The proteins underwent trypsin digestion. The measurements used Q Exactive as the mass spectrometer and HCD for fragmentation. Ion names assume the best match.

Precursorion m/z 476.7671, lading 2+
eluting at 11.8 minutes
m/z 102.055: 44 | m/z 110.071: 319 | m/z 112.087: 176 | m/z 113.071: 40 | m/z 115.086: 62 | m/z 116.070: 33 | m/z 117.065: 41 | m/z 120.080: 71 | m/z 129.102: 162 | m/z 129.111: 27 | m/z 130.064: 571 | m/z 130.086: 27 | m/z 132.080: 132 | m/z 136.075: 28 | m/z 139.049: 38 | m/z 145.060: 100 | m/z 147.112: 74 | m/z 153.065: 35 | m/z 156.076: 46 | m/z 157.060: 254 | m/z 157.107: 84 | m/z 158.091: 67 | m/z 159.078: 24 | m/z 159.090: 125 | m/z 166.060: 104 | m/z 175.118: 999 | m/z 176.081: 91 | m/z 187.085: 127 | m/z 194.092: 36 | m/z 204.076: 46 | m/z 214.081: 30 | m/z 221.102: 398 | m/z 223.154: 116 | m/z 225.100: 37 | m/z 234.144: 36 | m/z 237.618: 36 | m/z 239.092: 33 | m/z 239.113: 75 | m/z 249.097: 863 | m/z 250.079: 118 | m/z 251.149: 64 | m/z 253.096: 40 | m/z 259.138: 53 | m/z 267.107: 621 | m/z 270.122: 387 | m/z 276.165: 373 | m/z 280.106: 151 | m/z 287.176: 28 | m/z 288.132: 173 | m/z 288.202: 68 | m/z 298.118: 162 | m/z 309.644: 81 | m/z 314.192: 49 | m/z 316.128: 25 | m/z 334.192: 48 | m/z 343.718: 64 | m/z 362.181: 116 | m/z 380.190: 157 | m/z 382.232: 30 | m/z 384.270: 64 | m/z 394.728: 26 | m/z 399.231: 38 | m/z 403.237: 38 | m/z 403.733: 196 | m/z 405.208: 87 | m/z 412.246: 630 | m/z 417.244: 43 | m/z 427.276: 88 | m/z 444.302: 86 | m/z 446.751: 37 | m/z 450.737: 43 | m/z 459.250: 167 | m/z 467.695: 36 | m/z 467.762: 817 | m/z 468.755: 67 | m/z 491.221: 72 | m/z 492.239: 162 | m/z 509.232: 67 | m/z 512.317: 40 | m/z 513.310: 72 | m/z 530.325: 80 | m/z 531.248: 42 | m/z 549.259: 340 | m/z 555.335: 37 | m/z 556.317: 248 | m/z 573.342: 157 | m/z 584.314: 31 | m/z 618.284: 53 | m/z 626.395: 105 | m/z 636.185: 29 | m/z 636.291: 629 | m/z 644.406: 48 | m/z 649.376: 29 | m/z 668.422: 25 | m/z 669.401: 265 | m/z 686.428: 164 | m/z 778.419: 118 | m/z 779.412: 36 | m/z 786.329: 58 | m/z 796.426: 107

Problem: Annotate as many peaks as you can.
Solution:
* 175.12 = y1
* 444.30 = y3
* 573.34 = y4
* 287.18 = y4(2+)
* 686.43 = y5
* 343.72 = y5(2+)
* 412.25 = y6(2+)
* 267.11 = b2
* 380.19 = b3
* 509.23 = b4
* 778.42 = b6
* 157.11 = y1-18
* 158.09 = y1-17
* 314.19 = y2-17
* 427.28 = y3-17
* 555.34 = y4-18
* 556.32 = y4-17
* 668.42 = y5-18
* 669.40 = y5-17
* 403.24 = y6-18(2+)
* 403.73 = y6-17(2+)
* 249.10 = b2-18
* 362.18 = b3-18
* 491.22 = b4-18
* 102.06 = a1
* 239.11 = a2
* 467.76 = precursor-18(2+)
* 223.15 = int(HI-28)
* 251.15 = int(HI)
* 399.23 = int(ELR)
* 512.32 = int(IELR)
* 110.07 = immonium H
* 112.09 = immonium R-17

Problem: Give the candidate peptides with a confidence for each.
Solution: EHIELRR [0.98]

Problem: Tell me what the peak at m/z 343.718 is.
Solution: That's y5(2+) at m/z 343.718, in other words the last 5 residues (IELRR), charge 2+.

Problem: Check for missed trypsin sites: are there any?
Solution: n = 1; after R6.

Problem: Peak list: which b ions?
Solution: b2, b3, b4 and b6.